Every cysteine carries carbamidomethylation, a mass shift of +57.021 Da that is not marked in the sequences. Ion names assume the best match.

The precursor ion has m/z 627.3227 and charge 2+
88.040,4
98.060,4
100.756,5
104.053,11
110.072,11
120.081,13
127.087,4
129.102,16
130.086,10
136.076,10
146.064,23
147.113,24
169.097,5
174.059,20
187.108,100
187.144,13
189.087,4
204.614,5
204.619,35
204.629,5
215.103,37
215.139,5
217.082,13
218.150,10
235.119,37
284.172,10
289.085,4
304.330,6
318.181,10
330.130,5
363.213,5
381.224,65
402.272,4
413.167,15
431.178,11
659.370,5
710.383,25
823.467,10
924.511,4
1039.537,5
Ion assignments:
147.11 y1
284.17 y2
381.22 y3
710.38 y6
823.47 y7
924.51 y8
1039.54 y9
215.10 b2
330.13 b3
431.18 b4
129.10 y1-H2O
130.09 y1-NH3
363.21 y3-H2O
413.17 b4-H2O
88.04 a1
187.11 a2
187.14 int TI-CO
189.09 int DT-CO
215.14 int TI
217.08 int DT
235.12 int PH
110.07 imm H
Peptide: DVDTITLDPHK (near certain)
Elemental formula: C54H88N14O20 | Theoretical neutral mass: 1252.6299 Da | Precursor error: +0.7 ppm | Bond coverage: 7 of 10 | Residues whose order the peaks leave open: D1-V2, T6-D8

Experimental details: Enzymatic digestion was performed using trypsin. Instrument of acquisition: Q Exactive.